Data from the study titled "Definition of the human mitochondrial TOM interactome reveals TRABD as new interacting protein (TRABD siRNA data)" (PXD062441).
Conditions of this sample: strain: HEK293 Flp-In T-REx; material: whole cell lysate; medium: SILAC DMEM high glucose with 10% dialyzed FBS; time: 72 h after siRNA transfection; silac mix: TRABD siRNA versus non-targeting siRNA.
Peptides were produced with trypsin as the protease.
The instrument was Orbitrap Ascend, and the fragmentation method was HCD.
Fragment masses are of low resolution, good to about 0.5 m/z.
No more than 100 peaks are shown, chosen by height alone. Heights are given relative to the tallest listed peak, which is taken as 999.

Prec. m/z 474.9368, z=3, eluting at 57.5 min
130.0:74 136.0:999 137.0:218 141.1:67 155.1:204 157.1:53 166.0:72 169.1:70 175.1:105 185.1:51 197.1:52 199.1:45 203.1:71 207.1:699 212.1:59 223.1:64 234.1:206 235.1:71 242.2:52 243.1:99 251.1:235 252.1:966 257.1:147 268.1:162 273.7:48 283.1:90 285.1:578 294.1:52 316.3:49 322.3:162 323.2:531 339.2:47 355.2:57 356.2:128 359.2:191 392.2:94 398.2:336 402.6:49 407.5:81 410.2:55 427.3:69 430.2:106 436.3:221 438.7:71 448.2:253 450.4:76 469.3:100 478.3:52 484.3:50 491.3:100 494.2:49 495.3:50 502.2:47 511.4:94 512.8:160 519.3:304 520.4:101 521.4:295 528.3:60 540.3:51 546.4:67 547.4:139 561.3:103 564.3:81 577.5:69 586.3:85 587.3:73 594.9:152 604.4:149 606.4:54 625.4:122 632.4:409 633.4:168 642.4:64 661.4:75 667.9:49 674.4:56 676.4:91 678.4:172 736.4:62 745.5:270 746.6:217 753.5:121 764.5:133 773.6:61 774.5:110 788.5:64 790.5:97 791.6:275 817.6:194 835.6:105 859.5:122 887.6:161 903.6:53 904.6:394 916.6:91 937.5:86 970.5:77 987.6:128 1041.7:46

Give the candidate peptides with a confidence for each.
AYFHLLNQIAPK(+8) [very strong, 99%]

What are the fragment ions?
136.0 -> imm(Y) | 155.1 -> y1 | 207.1 -> a2 | 252.1 -> y2 | 323.2 -> y3 | 430.2 -> b7++ | 436.3 -> y4 | 469.3 -> prec-H2O+++ | 491.3 -> a4 | 519.3 -> b4 | 520.4 -> b4 iso1 | 521.4 -> y9++ | 546.4 -> y5-H2O | 547.4 -> y5-NH3 | 564.3 -> y5 | 586.3 -> b10++ | 594.9 -> y10++ | 604.4 -> a5 | 632.4 -> b5 | 633.4 -> b5 iso1 | 661.4 -> y6-NH3 | 676.4 -> y11++ | 678.4 -> y6 | 745.5 -> b6 | 774.5 -> y7-NH3 | 791.6 -> y7 | 859.5 -> b7 | 887.6 -> y8-NH3 | 904.6 -> y8 | 970.5 -> b8-NH3 | 987.6 -> b8 | 1041.7 -> y9

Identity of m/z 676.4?
m/z 676.4 is assigned as y11++, that is, the last 11 residues (YFHLLNQIAPK), charge 2+.

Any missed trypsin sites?
No site was missed.

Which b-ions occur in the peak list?
b4, b5, b6, b7, b8 and b10.

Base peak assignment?
The signal at m/z 136.0 corresponds to imm(Y), namely the immonium ion of tyrosine.